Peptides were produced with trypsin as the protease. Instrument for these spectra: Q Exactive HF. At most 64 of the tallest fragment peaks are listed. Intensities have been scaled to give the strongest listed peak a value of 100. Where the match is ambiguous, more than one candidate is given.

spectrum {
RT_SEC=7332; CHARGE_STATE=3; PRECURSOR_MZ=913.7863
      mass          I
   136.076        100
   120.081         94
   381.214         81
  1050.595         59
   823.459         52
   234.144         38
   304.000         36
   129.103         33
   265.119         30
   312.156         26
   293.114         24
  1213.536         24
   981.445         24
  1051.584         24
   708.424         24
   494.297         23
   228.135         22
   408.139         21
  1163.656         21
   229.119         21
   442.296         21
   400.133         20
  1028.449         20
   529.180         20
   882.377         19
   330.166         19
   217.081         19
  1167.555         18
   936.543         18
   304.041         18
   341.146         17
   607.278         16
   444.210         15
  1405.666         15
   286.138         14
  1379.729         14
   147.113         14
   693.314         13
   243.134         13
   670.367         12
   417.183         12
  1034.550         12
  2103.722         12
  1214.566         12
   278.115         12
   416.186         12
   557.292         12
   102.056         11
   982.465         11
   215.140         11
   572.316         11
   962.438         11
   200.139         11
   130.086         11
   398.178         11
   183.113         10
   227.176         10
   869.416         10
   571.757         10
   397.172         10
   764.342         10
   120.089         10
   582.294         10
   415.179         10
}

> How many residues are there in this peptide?
It contains 23 residues.

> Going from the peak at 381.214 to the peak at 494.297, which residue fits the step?
Gap: 113.083 | Match: leucine or isoleucine (L/I) | Residue mass: 113.084

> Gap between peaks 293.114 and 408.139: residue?
A difference of 115.025 is observed; it matches aspartate (D), residue mass 115.027.

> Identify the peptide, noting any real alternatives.
YEDLKDTYNAFSELNIDTLIFSK (99%)

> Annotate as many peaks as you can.
147.113 [y1 +K] | 234.144 [y2 +S] | 381.214 [y3 +F] | 494.297 [y4 +I] | 708.424 [y6 +TL] | 823.459 [y7 +D] | 936.543 [y8 +I] | 1050.595 [y9 +N] | 1163.656 [y10 +L] | 1379.729 [y12 +SE] | 293.114 [b2 +YE] | 408.139 [b3 +D] | 764.342 [b6 +LKD] | 1028.449 [b8 +TY] | 571.757 [b9²⁺ +N] | 1213.536 [b10 +A] | 607.278 [b10²⁺] | 129.103 [y1-H2O] | 130.086 [y1-NH3] | 265.119 [a2] | 200.139 [LN-CO internal] | 215.140 [TL internal] | 217.081 [DT internal] | 227.176 [LI internal] | 228.135 [LN internal] | 229.119 [DL internal] | 243.134 [EL internal] | 278.115 [YN internal] | 312.156 [SEL-H2O internal] | 330.166 [SEL internal] | 444.210 [SELN internal] | 102.056 [E immonium] | 120.081 [F immonium] | 136.076 [Y immonium]

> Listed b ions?
b2, b3, b6, b8, b9 and b10.

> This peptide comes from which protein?
Flagellar biosynthesis protein FlhF (flhF, A0AAI8QG44), residues 435 to 457.

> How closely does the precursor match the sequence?
From the calculated m/z, 913.7848, an error of +1.6 ppm follows.